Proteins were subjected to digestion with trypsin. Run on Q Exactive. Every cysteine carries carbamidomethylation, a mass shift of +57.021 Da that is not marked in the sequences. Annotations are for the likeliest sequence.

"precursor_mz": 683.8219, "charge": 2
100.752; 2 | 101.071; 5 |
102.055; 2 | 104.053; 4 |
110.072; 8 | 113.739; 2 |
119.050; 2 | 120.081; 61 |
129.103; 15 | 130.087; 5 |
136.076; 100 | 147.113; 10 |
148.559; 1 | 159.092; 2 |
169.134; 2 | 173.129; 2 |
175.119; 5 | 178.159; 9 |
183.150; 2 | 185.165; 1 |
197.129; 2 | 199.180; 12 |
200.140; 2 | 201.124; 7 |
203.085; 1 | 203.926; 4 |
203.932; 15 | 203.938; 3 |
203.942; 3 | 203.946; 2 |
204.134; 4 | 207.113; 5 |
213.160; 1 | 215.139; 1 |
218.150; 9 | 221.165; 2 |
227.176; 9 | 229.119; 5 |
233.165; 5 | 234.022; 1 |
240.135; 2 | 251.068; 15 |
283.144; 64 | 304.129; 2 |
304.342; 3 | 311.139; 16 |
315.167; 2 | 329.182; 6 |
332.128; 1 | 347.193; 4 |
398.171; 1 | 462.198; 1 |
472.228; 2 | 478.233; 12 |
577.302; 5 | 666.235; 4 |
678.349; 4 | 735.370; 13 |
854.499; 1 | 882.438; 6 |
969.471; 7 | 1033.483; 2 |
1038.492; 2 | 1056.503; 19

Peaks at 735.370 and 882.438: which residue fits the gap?
The residue mass of phenylalanine (F) is 147.068, which matches the gap of 147.068.

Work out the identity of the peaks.
- 147.113: y1
- 218.150: y2
- 347.193: y3
- 478.233: y4
- 577.302: y5
- 678.349: y6
- 735.370: y7
- 882.438: y8
- 969.471: y9
- 1056.503: y10
- 311.139: b2
- 398.171: b3
- 129.103: y1-H2O
- 130.087: y1-NH3
- 200.140: y2-H2O
- 201.124: y2-NH3
- 329.182: y3-H2O
- 1038.492: y10-H2O
- 283.144: a2
- 332.128: MEA internal
- 102.055: E immonium
- 104.053: M immonium
- 120.081: F immonium
- 136.076: Y immonium

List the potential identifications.
YFSSFGTVMEAK [high, 99%]

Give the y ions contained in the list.
y1, y2, y3, y4, y5, y6, y7, y8, y9 and y10.